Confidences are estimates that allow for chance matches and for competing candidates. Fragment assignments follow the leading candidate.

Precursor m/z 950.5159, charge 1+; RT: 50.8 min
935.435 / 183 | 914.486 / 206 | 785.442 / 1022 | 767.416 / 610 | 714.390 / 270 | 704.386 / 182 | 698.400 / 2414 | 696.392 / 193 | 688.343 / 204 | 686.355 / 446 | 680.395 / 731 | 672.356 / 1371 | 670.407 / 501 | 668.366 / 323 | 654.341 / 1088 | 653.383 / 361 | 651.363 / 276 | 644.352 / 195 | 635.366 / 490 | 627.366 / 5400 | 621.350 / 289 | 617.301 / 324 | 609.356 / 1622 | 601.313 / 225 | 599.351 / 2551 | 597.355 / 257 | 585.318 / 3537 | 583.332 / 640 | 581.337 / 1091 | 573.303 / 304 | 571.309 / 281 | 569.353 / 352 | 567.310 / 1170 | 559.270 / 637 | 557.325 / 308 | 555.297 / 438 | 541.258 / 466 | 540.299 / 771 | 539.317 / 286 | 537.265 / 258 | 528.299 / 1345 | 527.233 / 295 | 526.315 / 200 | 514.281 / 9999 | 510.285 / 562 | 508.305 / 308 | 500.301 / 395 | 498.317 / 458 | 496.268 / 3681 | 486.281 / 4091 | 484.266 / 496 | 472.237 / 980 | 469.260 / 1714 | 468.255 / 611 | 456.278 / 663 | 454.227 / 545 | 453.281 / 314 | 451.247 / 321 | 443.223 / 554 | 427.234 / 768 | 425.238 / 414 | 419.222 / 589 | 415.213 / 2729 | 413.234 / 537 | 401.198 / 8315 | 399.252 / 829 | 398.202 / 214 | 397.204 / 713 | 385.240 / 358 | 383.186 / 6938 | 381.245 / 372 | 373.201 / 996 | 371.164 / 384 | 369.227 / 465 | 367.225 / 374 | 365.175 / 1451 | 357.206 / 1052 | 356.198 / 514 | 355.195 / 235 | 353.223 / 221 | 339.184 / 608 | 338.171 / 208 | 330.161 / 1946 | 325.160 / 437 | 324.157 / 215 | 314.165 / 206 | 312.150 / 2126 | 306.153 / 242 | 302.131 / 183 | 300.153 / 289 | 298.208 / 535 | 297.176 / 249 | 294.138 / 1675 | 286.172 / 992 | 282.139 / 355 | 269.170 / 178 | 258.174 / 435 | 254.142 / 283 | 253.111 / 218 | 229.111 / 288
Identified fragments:
253.111: y2 +SF
324.157: y3 +A
621.350: y6 +AII
229.111: b2 +EV
330.161: b3 +T
401.198: b4 +A
514.281: b5 +I
627.366: b6 +I
698.400: b7 +A
785.442: b8 +S
419.222: y4-H2O
704.386: y7-H2O
383.186: b4-H2O
496.268: b5-H2O
609.356: b6-H2O
680.395: b7-H2O
767.416: b8-H2O
373.201: a4
486.281: a5
670.407: a7
286.172: internal TAI
298.208: internal AII
385.240: internal VTAI
399.252: internal TAII
Best candidate: EVTAIIASF, very strong
Formula: C44H71N9O14
Mass error: -3.6 ppm
Backbone bonds with an ion: 7 of 8
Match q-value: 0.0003
Protein: Tyrosine-protein kinase Mer (MERTK, Q12866)
Taxon: Homo sapiens
Neutral mass: 949.509 Da

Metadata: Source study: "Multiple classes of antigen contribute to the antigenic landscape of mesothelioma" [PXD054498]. Taxon: Homo sapiens. Sample details: material: pleural effusion cells; clinical group: epithelioid malignant pleural mesothelioma; extract: HLA class I peptides (W6/32 immunoprecipitation). The peptides were not produced by a protease digestion step. Recorded on Bruker Daltonics timsTOF series.